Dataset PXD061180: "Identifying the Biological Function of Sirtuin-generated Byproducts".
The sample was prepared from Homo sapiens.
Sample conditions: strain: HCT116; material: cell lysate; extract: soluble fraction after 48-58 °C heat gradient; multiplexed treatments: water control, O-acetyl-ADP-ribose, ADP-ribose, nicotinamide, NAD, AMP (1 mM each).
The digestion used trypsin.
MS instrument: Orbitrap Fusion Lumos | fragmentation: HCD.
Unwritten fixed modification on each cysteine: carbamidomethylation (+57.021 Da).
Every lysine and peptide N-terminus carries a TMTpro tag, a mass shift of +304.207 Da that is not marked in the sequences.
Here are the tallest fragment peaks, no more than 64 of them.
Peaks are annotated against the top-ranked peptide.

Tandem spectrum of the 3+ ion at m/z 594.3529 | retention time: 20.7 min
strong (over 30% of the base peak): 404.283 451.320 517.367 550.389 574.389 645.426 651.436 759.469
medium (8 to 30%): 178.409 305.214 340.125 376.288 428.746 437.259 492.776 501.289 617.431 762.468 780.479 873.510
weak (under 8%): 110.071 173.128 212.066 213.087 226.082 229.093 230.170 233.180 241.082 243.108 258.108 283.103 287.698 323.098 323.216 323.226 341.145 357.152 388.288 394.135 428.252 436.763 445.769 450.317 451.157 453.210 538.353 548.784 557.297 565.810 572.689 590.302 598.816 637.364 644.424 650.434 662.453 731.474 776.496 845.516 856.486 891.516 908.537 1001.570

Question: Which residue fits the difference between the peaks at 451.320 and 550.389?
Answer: It works out to 99.069, which fits valine (V) (residue mass 99.068).

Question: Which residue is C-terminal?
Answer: Lysine (K)

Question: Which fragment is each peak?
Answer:
451.320,y(1)+
550.389,y(2)+
651.436,y(3)+
780.479,y(4)+
908.537,y(5)+
404.283,b(1)+
517.367,b(2)+
574.389,b(3)+
645.426,b(4)+
759.469,b(5)+
873.510,b(6)+
1001.570,b(7)+
762.468,y(4)-H2O+
891.516,y(5)-NH3+
445.769,y(5)-H2O++
856.486,b(6)-NH3+
376.288,a(1)+
617.431,a(4)+
731.474,a(5)+
845.516,a(6)+
229.093,int(NN)
243.108,int(NQ)
258.108,int(QE)
357.152,int(NNQ)
305.214,intact tag

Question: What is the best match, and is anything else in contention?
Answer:
* VLGANNQETVK (prob. 0.99)

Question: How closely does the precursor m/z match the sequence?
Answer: That is an error of +1.6 ppm, since the calculated m/z is 594.3519.